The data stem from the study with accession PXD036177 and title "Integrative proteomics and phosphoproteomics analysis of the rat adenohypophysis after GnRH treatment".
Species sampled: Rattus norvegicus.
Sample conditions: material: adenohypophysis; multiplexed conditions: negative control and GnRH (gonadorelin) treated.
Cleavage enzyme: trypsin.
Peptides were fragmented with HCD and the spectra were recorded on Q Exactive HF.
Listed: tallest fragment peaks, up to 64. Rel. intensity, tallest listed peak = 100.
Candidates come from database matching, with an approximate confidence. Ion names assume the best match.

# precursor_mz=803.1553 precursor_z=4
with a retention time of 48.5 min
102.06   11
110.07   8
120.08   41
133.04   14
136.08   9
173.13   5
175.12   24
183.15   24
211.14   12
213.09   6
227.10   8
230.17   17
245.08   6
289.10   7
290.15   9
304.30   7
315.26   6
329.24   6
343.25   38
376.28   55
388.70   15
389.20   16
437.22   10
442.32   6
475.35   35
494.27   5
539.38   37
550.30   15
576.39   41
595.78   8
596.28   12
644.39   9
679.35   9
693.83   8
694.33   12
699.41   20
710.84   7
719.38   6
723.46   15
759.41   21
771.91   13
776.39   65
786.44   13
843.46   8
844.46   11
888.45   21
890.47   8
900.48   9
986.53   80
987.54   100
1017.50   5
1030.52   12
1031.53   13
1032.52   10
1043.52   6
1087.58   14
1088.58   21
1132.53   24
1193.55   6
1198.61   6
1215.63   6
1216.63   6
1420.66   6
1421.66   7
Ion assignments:
102.06 imm E
110.07 imm H
120.08 imm F
230.17 intact tag
329.24 b1
376.28 y1
442.32 b2
475.35 y2
576.39 y3
644.39 b4
679.35 y10-H2O 2+
723.46 y4
759.41 b5
888.45 b6
1017.50 b7
1132.53 b8
1193.55 b19 2+
Possible identities:
1. [TMT6plex]-VLSDDEEDVDFDIIHNANDTFTVK[TMT6plex] [near certain]
Monoisotopic mass: 3208.5818 Da
Error: +3.2 ppm
Bond coverage: 12 of 23
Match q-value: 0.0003
From protein: Filamin B (Flnb, A0A0G2JXT8)
Residues: 787-810
Taxon: Rattus norvegicus
Measured neutral mass: 3208.592 Da
Residues whose order the peaks leave open: S3-D4, V9-D19